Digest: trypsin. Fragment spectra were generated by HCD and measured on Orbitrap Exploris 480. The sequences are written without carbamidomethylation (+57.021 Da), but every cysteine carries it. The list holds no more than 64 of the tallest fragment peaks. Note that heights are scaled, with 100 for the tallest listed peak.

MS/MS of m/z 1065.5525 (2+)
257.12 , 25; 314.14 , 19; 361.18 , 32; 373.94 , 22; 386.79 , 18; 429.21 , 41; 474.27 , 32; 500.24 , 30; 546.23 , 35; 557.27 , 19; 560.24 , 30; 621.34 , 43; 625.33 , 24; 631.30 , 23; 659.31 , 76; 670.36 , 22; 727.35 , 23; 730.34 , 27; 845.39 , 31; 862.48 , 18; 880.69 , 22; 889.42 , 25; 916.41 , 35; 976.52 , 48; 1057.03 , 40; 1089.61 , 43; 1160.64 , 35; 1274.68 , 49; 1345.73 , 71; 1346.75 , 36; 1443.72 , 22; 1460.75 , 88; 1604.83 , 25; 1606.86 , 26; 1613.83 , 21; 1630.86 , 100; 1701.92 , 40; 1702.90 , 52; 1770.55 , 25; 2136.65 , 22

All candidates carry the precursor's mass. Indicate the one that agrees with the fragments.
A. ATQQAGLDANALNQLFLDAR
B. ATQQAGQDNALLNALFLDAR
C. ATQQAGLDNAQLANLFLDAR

Answer: A
Matches (b and y ions) = 16 for A, 8 for B and 12 for C.

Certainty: high
Peak identities: 361.18 [y3], 474.27 [y4], 621.34 [y5], 862.48 [y7], 976.52 [y8], 1089.61 [y9], 1160.64 [y10], 1274.68 [y11], 1345.73 [y12], 1460.75 [y13], 1630.86 [y15], 1701.92 [y16], 429.21 [b4], 500.24 [b5], 557.27 [b6], 670.36 [b7], 1443.72 [y13-NH3], 1613.83 [y15-NH3], 1057.03 [p-NH3(2+)], 257.12 [int QQ]